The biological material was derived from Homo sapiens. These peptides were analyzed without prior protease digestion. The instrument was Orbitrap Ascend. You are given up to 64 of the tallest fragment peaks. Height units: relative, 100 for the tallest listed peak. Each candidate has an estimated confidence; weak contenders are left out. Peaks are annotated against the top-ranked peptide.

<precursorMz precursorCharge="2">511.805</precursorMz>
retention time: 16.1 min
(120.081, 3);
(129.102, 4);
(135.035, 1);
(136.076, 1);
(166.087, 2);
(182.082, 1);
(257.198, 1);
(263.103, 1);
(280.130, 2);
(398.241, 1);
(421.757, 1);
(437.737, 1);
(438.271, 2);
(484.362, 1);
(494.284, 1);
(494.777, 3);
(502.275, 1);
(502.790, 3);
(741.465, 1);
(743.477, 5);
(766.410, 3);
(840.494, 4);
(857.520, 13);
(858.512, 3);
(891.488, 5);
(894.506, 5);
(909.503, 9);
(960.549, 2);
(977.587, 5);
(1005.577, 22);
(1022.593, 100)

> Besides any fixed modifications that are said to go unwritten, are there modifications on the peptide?
Nope.

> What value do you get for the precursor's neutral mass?
1021.595 Da, calculated as (m/z − 1.00728) × 2.

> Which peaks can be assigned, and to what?
166.087 y1 +F, 280.130 y2 +N, 766.410 y7, 894.506 y8 +K, 257.198 b2 +KK, 743.477 b7, 857.520 b8 +N, 263.103 y2-NH3, 840.494 b8-NH3, 120.081 imm F

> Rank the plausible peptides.
* KKKSTGLNF | 0.99

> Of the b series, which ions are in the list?
b2, b7 and b8.

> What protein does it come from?
Histone PARylation factor 1 (HPF1, Q9NWY4), residues 94 to 102.

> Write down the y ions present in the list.
y1, y2, y7 and y8.

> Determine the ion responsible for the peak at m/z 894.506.
m/z 894.506, ion y8, the last 8 residues (KKSTGLNF), charge 1+.